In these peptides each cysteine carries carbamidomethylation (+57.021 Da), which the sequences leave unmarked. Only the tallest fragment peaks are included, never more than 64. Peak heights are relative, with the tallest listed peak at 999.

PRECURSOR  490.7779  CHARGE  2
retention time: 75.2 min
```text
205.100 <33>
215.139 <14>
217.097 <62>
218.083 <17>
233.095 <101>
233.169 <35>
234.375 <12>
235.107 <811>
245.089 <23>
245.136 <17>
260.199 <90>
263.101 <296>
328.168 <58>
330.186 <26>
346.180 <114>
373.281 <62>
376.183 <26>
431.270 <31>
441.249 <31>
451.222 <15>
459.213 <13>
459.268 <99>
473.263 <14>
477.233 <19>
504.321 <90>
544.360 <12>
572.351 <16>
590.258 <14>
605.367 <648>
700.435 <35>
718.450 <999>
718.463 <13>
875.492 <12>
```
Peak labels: internal TM-CO at 205.10, internal IT at 215.14, internal TM at 233.10, a2 at 235.11, b2-H2O at 245.09, y2 at 260.20, b2 at 263.10, internal ITM-H2O at 328.17, internal ITM at 346.18, y3 at 373.28, b3 at 376.18, b4 at 477.23, y4 at 504.32, b5-H2O at 590.26, y5 at 605.37, y6-H2O at 700.44, y6 at 718.45
Proposed peptide: DFITMLLK (0.99)
PTMs: none
Precursor mass error: +0.0 ppm
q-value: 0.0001
Measured neutral mass: 979.541 Da

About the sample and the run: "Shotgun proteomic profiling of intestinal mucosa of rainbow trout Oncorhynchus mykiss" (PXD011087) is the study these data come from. Sample species: Oncorhynchus mykiss. Conditions of this sample: material: posterior intestinal mucosa; treatment: mock exposure (sterile tryptic soya broth); time: 3 days post exposure; extract: FASP tryptic digest. The protease here was trypsin. Run on TripleTOF 5600.